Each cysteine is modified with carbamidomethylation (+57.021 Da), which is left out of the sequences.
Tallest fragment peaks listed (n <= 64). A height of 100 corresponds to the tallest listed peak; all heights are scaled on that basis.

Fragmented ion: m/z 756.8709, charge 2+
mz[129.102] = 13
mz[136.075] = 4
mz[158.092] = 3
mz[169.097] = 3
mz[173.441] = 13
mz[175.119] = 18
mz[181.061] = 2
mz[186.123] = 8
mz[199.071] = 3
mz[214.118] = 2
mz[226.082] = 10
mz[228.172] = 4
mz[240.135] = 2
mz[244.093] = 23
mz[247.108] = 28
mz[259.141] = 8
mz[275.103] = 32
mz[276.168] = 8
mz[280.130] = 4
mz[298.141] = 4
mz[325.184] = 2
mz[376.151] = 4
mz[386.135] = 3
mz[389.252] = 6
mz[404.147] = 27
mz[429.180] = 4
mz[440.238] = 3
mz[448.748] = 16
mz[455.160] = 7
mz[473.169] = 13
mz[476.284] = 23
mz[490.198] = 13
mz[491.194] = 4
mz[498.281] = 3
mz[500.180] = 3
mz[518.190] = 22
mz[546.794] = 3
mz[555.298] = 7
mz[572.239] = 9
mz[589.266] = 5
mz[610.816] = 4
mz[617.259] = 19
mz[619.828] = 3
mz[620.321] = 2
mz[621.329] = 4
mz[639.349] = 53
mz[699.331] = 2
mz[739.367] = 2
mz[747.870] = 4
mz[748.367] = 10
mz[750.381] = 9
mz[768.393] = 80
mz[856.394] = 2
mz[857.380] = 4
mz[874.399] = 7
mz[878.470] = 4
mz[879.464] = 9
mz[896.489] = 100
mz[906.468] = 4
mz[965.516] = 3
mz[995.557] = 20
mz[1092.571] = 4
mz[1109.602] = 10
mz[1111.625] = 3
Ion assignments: 175.119 y1 +R, 276.168 y2 +T, 389.252 y3 +L, 476.284 y4 +S, 639.349 y5 +Y, 768.393 y6 +E, 896.489 y7 +K, 448.748 y7++, 995.557 y8 +V, 498.281 y8++, 1109.602 y9 +N, 555.298 y9++, 619.828 y10++ +E, 275.103 b2 +[Gln->pyro-Glu]-QY, 404.147 b3 +E, 518.190 b4 +N, 617.259 b5 +V, 874.399 b7 +KE, 158.092 y1-NH3, 259.141 y2-NH3, 750.381 y6-H2O, 878.470 y7-H2O, 879.464 y7-NH3, 440.238 y7-NH3++, 1092.571 y9-NH3, 546.794 y9-NH3++, 610.816 y10-H2O++, 386.135 b3-H2O, 500.180 b4-H2O, 856.394 b7-H2O, 247.108 a2, 376.151 a3, 490.198 a4, 589.266 a5, 747.870 parent-H2O++, 748.367 parent-NH3++, 186.123 int. NV-CO, 214.118 int. NV, 226.082 int. EN-H2O, 228.172 int. VK, 244.093 int. EN, 136.075 imm. Y
Possible peptides:
* [Gln->pyro-Glu]-QYENVKEYSLTR (0.99)
Modified residues: cyclisation to pyroglutamate on the N-terminus | Molecular formula: C67H101N17O23 | Calculated mass: 1511.7256 Da | Precursor error: +1.1 ppm | Intensity explained: 85% | Backbone bonds with an ion: 10 of 11 | From protein: Bacterial extracellular solute-binding protein, family 7 (HMPREF0397_0438, D5RB53) | Location: 232-243 | Neutral mass: 1511.727 Da | Order taken from the database: Q1-Y2

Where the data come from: This one is from Fusobacterium nucleatum subsp. nucleatum ATCC 23726. Recorded for this sample: strain: ATCC 23726. enzyme=trypsin. MS2 spectra: HCD, acquired on Orbitrap Fusion.